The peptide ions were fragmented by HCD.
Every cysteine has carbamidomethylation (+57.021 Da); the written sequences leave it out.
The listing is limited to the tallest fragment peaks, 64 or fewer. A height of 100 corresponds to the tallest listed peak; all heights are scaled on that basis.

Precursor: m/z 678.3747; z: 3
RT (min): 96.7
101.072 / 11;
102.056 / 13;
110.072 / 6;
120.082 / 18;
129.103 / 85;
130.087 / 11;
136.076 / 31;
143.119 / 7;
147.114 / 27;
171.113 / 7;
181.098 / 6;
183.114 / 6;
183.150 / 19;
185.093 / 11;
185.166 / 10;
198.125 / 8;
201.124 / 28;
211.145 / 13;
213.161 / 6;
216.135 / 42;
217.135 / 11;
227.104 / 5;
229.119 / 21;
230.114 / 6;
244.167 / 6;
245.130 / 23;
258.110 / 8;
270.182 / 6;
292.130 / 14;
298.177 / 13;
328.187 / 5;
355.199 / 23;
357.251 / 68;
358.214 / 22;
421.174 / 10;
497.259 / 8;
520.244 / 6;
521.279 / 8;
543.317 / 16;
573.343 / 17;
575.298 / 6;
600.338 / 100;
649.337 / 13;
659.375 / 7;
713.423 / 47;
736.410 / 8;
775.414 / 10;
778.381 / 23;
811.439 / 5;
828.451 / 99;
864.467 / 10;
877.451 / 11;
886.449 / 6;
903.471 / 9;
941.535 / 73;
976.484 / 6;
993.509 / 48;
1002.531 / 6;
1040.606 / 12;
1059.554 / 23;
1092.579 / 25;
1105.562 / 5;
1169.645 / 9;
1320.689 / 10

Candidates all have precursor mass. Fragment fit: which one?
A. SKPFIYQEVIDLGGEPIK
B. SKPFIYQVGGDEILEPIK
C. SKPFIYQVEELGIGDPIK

Best fit: A
How many b and y ions match? 17 for A, 7 for B and 9 for C.

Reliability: 99%
Peak annotations:
mz,ion
101.07,Q immonium
102.06,E immonium
120.08,F immonium
129.10,y1-H2O
130.09,y1-NH3
136.08,Y immonium
143.12,internal-LG-CO
147.11,y1
171.11,internal-LG
183.15,internal-PI-CO
185.17,internal-VI-CO
198.13,b2-H2O
201.12,internal-EV-CO
211.15,internal-PI
213.16,internal-VI
216.14,b2
217.14,internal-PF-CO
227.10,internal-EP
229.12,internal-EV
230.11,internal-QE-CO
245.13,internal-PF
258.11,internal-QE
292.13,internal-YQ
328.19,internal-VID
357.25,y3
358.21,internal-PFI
421.17,internal-YQE
497.26,b8 2+
520.24,internal-YQEV
521.28,internal-PFIY
543.32,y5
573.34,b5
600.34,y6
649.34,internal-PFIYQ
713.42,y7
736.41,b6
778.38,internal-PFIYQE
828.45,y8
864.47,b7
941.54,y9
976.48,b8-NH3
993.51,b8
1040.61,y10
1092.58,b9
1169.65,y11
1320.69,b11